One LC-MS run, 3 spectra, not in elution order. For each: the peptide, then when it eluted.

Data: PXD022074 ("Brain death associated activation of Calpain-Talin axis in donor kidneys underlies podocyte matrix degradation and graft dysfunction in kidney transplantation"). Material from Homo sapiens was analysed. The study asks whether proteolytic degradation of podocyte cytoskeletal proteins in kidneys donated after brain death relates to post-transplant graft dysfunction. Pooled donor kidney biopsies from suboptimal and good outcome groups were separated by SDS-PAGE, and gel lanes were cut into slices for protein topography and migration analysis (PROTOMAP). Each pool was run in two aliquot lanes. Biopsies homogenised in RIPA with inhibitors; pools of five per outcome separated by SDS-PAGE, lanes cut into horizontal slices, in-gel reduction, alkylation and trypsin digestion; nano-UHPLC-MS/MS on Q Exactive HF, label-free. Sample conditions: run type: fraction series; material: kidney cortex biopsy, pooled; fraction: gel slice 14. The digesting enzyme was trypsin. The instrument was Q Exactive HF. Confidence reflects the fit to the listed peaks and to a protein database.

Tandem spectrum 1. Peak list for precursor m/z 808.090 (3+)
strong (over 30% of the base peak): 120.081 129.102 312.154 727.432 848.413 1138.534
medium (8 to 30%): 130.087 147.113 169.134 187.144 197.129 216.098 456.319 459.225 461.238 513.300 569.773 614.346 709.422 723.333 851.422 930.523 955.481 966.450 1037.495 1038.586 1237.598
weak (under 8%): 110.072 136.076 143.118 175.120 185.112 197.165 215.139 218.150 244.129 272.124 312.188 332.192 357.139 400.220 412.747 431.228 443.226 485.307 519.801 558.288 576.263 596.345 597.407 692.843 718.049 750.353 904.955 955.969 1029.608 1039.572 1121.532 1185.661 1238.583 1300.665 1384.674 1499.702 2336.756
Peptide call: N(+0.98)GVKITLPVDFVTADKFDENAK
Reliability: very strong
Fragment assignments: {"120.081": "Imm-F", "129.102": "y1-H2O", "130.087": "y1-NH3", "147.113": "y1", "169.134": "int. PV-CO", "187.144": "int. IT-CO", "197.129": "int. PV", "215.139": "int. IT", "218.150": "y2", "244.129": "a3", "272.124": "b3", "312.154": "int. PVD", "332.192": "y3", "400.220": "b4", "412.747": "b8++", "443.226": "y4-H2O", "456.319": "int. KITL", "459.225": "int. PVDF", "461.238": "y4", "485.307": "a5", "513.300": "b5", "519.801": "b10++", "558.288": "int. PVDFV", "569.773": "y10++", "576.263": "y5", "596.345": "b6-H2O", "614.346": "b6", "692.843": "y12++", "709.422": "b7-H2O", "723.333": "y6", "727.432": "b7", "750.353": "y13++", "848.413": "y15++", "851.422": "y7", "904.955": "y16++", "955.481": "y17++", "966.450": "y8", "1037.495": "y9", "1038.586": "b10", "1138.534": "y10", "1185.661": "b11", "1237.598": "y11", "1384.674": "y12", "1499.702": "y13"}
Elution time: 60.5 minutes

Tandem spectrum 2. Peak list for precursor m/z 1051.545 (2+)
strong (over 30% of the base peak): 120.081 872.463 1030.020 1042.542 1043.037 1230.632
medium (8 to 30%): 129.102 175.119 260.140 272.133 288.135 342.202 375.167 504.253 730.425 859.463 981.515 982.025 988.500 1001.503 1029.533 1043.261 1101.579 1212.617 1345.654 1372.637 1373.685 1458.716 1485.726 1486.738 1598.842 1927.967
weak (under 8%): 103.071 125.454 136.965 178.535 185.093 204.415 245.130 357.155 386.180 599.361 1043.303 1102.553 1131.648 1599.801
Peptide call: (+26.02)-NFSLRLDELEELLTNNR
Reliability: strong
Fragment assignments: {"120.081": "Imm-F", "175.119": "y1", "260.140": "a2", "272.133": "y2-NH3", "288.135": "b2", "357.155": "b3-H2O", "375.167": "b3", "386.180": "y3-NH3", "504.253": "y4", "730.425": "y6", "859.463": "y7", "872.463": "b7", "981.515": "y16++", "982.025": "y16++ iso1", "988.500": "y8", "1001.503": "b8", "1042.542": "p-H2O++", "1043.037": "p-NH3++", "1101.579": "y9", "1212.617": "y10-H2O", "1230.632": "y10", "1345.654": "y11", "1598.842": "b13", "1927.967": "b16"}
Elution time: 78.8 minutes

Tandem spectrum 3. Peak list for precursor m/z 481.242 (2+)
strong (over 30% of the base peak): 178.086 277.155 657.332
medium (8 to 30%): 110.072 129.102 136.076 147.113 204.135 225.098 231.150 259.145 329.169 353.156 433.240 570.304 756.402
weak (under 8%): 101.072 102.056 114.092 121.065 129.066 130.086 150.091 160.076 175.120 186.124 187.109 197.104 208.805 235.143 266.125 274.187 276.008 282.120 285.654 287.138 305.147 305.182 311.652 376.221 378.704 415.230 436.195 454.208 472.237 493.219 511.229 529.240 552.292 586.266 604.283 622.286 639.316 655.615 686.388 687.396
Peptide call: (+42.01)-YVSHGATGK
Reliability: strong
Fragment assignments: {"101.072": "int. GA-CO", "110.072": "Imm-H", "129.066": "int. GA", "129.102": "y1-H2O", "130.086": "y1-NH3", "136.076": "Imm-Y", "147.113": "y1", "178.086": "a1", "186.124": "y2-H2O", "187.109": "y2-NH3", "197.104": "int. SH-CO", "204.135": "y2", "225.098": "int. SH", "266.125": "int. HGA", "277.155": "a2", "282.120": "int. SHG", "285.654": "y6++", "287.138": "b2-H2O", "305.147": "b2", "305.182": "y3", "329.169": "y7++", "353.156": "int. SHGA", "376.221": "y4", "378.704": "y8++", "415.230": "y5-H2O", "433.240": "y5", "472.237": "p-H2O++", "511.229": "b4-H2O", "529.240": "b4", "552.292": "y6-H2O", "570.304": "y6", "586.266": "b5", "639.316": "y7-H2O", "657.332": "y7", "756.402": "y8"}
Elution time: 25.0 minutes